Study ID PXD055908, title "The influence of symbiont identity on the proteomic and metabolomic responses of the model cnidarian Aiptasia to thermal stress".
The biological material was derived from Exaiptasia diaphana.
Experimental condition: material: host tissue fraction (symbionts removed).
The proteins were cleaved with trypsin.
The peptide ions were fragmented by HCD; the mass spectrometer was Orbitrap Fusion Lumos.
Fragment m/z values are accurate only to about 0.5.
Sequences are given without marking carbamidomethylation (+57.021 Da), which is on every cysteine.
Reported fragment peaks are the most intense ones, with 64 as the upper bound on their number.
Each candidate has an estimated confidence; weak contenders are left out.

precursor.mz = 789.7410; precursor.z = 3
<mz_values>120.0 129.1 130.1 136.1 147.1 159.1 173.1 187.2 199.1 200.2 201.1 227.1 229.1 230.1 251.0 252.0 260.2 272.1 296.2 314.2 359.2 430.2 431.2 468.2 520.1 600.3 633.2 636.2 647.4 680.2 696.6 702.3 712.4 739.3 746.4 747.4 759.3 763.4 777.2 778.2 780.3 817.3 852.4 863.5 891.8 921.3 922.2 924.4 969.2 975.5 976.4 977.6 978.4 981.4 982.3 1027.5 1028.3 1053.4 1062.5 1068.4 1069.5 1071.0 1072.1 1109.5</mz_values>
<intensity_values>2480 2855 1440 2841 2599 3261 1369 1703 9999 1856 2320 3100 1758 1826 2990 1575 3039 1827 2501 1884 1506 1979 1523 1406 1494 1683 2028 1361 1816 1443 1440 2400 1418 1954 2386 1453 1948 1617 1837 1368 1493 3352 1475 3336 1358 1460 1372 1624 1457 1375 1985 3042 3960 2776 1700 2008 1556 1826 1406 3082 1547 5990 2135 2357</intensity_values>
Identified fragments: y1 +K (147.1) | y2 +L (260.2) | y3 +V (359.2) | y4 +A (430.2) | y6 +AV (600.3) | y9 +HED (981.4) | y10 +S (1068.4) | y16^2 (863.5) | y18^2 +ND (978.4) | y19^2 +V (1027.5) | y20^2 +S (1071.0) | b2 +II (227.1) | b3 +S (314.2) | b3-H2O (296.2) | a2 (199.1) | y9 M+1 (982.3) | y10 M+1 (1069.5)
Candidate sequences:
#1 IISVNDSNLEDVSHEDAVAVLK (prob. 99%)
Modified residues: none
Formula: C101H167N27O38
Calculated mass: 2366.1965 Da
Matched intensity: 37%
Cleavages seen: 11 of 21
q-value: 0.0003
Measured neutral mass: 2366.201 Da
Order not shown by the fragments: N5-D6, S7-V12, H14-D16, A17-V18